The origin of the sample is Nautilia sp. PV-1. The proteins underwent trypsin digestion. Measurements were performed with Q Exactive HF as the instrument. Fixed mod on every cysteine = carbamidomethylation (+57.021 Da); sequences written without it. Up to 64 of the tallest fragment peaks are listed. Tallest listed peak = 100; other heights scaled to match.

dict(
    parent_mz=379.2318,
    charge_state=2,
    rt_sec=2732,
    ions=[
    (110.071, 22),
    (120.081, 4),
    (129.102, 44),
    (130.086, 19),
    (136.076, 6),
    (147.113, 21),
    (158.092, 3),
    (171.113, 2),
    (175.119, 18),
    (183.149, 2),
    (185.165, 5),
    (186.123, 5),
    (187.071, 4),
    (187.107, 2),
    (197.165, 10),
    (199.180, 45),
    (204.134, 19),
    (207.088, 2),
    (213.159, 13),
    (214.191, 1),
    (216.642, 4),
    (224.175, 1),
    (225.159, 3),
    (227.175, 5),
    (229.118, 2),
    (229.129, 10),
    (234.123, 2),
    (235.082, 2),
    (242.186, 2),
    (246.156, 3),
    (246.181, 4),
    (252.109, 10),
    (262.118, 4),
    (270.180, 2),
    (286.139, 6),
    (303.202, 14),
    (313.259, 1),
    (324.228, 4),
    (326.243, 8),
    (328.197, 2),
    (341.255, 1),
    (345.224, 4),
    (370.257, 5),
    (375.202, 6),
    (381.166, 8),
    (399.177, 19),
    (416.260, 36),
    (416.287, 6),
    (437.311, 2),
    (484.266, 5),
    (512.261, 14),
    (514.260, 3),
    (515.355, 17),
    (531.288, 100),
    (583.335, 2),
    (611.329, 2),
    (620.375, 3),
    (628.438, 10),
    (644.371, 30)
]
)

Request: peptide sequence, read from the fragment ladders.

Precursor m/z = 379.2318, charge = 2+, neutral mass = 756.449 Da.

y ladder as read from the C-terminus, with water plus a proton (19.018) as the base:
y1 175.119: +156.101 = R
y2 246.156: +71.037 = A
y3 345.224: +99.068 = V
y4 416.260: +71.036 = A
y5 531.288: +115.028 = D
y6 644.371: +113.083 = L/I
Last y ion to whole peptide (MH+): 113.09 = L/I

The match is IIDAVAR (calculated mass 756.449 Da). These steps cannot tell L from I.

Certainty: secure
Assigned peaks: 175.12 -> y1 | 246.16 -> y2 | 345.22 -> y3 | 416.26 -> y4 | 531.29 -> y5 | 644.37 -> y6 | 227.18 -> b2 | 158.09 -> y1-NH3 | 229.13 -> y2-NH3 | 328.20 -> y3-NH3 | 514.26 -> y5-NH3 | 199.18 -> a2 | 171.11 -> internal AV | 187.07 -> internal DA | 229.12 -> internal ID | 286.14 -> internal DAV
Another precursor seems to contribute: KIVLVGK (2+, m/z 378.77): 147.11 -> y1 | 204.13 -> y2 | 242.19 -> b2 | 303.20 -> y3 | 341.26 -> b3 | 416.29 -> y4 | 515.36 -> y5 | 628.44 -> y6